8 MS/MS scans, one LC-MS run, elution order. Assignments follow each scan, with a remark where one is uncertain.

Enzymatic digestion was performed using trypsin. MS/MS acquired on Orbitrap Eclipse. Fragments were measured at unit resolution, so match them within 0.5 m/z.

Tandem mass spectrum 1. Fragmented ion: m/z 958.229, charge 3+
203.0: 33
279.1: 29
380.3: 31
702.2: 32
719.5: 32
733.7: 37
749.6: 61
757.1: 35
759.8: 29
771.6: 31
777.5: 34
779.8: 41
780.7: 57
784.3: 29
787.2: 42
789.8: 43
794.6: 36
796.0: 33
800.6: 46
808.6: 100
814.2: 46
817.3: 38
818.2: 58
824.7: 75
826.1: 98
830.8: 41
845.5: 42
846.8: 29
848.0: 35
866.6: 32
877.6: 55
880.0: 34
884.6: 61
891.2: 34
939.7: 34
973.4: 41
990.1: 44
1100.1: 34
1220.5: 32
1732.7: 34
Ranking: {"FIQGYLGAVISAVSIAVGLNVLVQKANK": 0.60}
Interpreted peaks:
- y15++, 777.5
- b16-H2O++, 787.2
- b16++, 796.0
- y7, 800.6
- b17++, 845.5
- b12, 1220.5

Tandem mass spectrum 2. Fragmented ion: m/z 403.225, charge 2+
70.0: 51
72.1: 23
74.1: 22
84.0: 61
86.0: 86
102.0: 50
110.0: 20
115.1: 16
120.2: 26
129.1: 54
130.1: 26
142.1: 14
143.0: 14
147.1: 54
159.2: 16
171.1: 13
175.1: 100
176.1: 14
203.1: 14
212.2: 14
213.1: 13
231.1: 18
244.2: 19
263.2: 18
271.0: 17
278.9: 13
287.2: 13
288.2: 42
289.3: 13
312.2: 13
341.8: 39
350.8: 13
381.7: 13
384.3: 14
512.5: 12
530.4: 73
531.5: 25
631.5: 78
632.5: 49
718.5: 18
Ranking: {"SSTELLR": 0.80}
Interpreted peaks:
- immonium L/I, 86.0
- a2, 147.1
- b2 or y1, 175.1
- y2, 288.2
- y3-NH3, 384.3
- y4, 530.4
- y4 M+1, 531.5
- y5, 631.5
- y6, 718.5

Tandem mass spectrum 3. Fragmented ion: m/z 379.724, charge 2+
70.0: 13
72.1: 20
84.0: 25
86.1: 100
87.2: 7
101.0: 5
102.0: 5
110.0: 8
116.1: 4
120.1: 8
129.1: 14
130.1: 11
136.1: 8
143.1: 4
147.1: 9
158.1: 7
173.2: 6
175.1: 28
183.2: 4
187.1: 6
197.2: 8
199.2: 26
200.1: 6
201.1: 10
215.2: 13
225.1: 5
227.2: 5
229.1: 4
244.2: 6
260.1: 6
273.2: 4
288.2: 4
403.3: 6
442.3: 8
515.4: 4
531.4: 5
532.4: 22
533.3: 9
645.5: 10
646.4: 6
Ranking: {"AGDVGVLK": 0.40, "LDNVVAK": 0.05, "KDPSALK": 0.05}
Interpreted peaks under the best match:
- immonium V, 72.1
- immonium L/I, 86.1
- a2, 101.0
- b2 or y1-H2O, 129.1
- y1, 147.1
- b3, 244.2
- y2, 260.1
- y5, 515.4

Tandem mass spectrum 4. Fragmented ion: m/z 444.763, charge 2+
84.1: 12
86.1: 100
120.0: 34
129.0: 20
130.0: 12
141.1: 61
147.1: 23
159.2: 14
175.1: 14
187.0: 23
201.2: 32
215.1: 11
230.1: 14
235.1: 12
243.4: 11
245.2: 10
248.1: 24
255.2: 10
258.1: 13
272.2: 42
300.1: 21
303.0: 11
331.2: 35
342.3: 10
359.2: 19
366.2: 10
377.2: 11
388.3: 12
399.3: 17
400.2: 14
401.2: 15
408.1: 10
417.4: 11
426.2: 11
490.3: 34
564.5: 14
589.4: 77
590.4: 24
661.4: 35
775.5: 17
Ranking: {"LWVLETK": 0.95}
Stretches of unproven order: none
Interpreted peaks:
- y1-H2O, 129.0
- y1, 147.1
- immonium W, 159.2
- y2, 248.1
- a2, 272.2
- b2, 300.1
- y3-H2O, 359.2
- y3, 377.2
- y6++, 388.3
- b3, 399.3
- y4, 490.3
- y5, 589.4
- y5 M+1, 590.4
- y6, 775.5

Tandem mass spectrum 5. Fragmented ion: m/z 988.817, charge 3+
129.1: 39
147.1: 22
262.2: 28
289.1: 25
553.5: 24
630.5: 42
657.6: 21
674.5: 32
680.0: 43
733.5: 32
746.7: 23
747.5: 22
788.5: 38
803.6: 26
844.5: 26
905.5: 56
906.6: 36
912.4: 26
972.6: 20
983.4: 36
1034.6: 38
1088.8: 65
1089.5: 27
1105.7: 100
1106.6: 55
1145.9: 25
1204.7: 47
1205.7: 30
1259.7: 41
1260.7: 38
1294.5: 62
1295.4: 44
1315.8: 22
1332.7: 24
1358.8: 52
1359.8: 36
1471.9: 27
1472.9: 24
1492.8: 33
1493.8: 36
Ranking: {"KTFPTVNPSTGEVIC[Carbamidomethyl]QVAEGDKEDVDK with an M+1 precursor": 0.90}
Stretches of unproven order: K1-T2, P4-V6, P8-S9, T10-E12, G20-D21, K22-V25
Interpreted peaks:
- y1-H2O, 129.1
- y1, 147.1
- y2, 262.2
- y10++, 553.5
- b12++, 630.5
- b6, 674.5
- b13++, 680.0
- y6, 733.5
- y13++, 746.7
- b7, 788.5
- y14++, 803.6
- y8, 905.5
- y8 M+1, 906.6
- y25+++, 912.4
- b9, 972.6
- y9, 1034.6
- y20++, 1088.8
- y10, 1105.7
- y10 M+1, 1106.6
- y21++, 1145.9
- y11, 1204.7
- y11 M+1, 1205.7
- b12, 1259.7
- b12 M+1, 1260.7
- y24++, 1294.5
- y12-NH3, 1315.8
- y12, 1332.7
- b13, 1358.8
- b13 M+1, 1359.8
- b14, 1471.9
- b14 M+1, 1472.9
- y13, 1492.8
- y13 M+1, 1493.8

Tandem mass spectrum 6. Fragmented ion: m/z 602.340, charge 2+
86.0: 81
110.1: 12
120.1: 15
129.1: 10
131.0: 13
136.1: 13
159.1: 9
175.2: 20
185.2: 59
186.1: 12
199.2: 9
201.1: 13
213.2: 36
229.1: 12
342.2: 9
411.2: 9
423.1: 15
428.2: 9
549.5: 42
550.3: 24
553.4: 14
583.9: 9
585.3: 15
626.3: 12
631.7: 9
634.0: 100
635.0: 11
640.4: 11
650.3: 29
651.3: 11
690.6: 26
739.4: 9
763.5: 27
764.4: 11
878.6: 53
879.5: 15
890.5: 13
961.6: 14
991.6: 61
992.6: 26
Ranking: {"VILDLTPNYR": 0.95}
Stretches of unproven order: V1-I2, P7-Y9
Interpreted peaks:
- immonium L/I, 86.0
- immonium Y, 136.1
- y1, 175.2
- a2, 185.2
- b2, 213.2
- y4, 549.5
- y5, 650.3
- y5 M+1, 651.3
- y6, 763.5
- y6 M+1, 764.4
- y7, 878.6
- y7 M+1, 879.5
- y8, 991.6
- y8 M+1, 992.6

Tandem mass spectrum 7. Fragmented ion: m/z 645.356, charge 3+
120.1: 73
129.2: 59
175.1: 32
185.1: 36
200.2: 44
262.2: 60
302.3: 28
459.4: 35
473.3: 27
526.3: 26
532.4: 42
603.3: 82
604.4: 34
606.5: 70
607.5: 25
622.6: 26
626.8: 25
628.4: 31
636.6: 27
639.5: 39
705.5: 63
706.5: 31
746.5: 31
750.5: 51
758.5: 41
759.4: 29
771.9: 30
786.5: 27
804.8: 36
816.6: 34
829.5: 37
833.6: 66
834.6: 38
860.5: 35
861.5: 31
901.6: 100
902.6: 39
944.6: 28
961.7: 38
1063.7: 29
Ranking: {"IKNDFQNLQQVFLQAK": 0.90}
Stretches of unproven order: I1-Q6, L13-K16
Interpreted peaks:
- immonium F, 120.1
- y1-H2O, 129.2
- y2-H2O, 200.2
- y4, 459.4
- y5, 606.5
- y5 M+1, 607.5
- precursor-H2O+++, 639.5
- y6, 705.5
- y6 M+1, 706.5
- b6, 746.5
- y7, 833.6
- y7 M+1, 834.6
- b7, 860.5
- y8-NH3, 944.6
- y8, 961.7

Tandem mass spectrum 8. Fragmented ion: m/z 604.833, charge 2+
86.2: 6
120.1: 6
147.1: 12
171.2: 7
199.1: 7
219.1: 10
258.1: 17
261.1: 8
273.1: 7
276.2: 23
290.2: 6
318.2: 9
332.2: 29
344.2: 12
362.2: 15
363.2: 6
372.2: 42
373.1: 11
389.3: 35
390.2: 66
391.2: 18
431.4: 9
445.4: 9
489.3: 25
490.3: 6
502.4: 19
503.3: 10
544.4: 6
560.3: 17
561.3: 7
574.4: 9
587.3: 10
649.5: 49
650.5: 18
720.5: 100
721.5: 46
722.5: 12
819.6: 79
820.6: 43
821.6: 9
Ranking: {"LFEVALPEYK": 0.70}
Interpreted peaks:
- immonium F, 120.1
- y1, 147.1
- b2, 261.1
- a3, 362.2
- b3-H2O, 372.2
- b3-H2O M+1, 373.1
- b3, 390.2
- b3 M+1, 391.2
- b4, 489.3
- b4 M+1, 490.3
- b5, 560.3
- b5 M+1, 561.3
- y5, 649.5
- y5 M+1, 650.5
- y6, 720.5
- y6 M+1, 721.5
- y7, 819.6
- y7 M+1, 820.6